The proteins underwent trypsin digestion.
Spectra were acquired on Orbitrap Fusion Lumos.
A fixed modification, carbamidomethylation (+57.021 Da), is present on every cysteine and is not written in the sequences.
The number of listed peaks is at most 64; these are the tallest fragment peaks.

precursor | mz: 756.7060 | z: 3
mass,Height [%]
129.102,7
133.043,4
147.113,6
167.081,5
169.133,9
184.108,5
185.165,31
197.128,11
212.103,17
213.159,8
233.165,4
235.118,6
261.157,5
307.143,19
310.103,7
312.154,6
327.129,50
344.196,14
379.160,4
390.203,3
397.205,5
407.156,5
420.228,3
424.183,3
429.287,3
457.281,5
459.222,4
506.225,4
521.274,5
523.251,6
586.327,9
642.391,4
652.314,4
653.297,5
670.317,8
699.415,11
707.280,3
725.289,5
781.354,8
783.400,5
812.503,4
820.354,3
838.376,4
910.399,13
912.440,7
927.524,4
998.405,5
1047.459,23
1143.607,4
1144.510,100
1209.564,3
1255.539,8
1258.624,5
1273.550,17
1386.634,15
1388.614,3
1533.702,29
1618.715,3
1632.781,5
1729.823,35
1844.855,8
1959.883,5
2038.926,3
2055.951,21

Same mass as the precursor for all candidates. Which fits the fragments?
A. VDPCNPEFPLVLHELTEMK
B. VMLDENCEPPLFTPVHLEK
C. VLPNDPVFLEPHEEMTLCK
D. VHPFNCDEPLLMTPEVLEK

Which one? C, VLPNDPVFLEPHEEMTLCK. The b and y ion matches total 2 for A, 3 for B, 17 for C and 1 for D.

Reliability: high
Fragment annotation:
129.10  y1-H2O+
133.04  imm. C(cam)
147.11  y1+
169.13  internal PV-CO
184.11  internal PN-CO
185.17  a2+
197.13  internal PV
212.10  internal PN
213.16  b2+
233.17  internal FL-CO
235.12  internal PH
261.16  internal FL
307.14  y2+
312.15  internal DPV
327.13  internal PND
344.20  internal PVF
390.20  internal FLE
420.23  y3+
424.18  internal PNDP
457.28  internal PVFL
459.22  internal DPVF
521.27  y4+
523.25  internal PNDPV
652.31  y5+
670.32  internal PNDPVF
725.29  internal PHEEMT
781.35  y6+
910.40  y7+
1047.46  y8+
1144.51  y9+
1255.54  y10-H2O+
1273.55  y10+
1386.63  y11+
1533.70  y12+
1632.78  y13+
1729.82  y14+
1844.86  y15+
2038.93  y17-NH3+
2055.95  y17+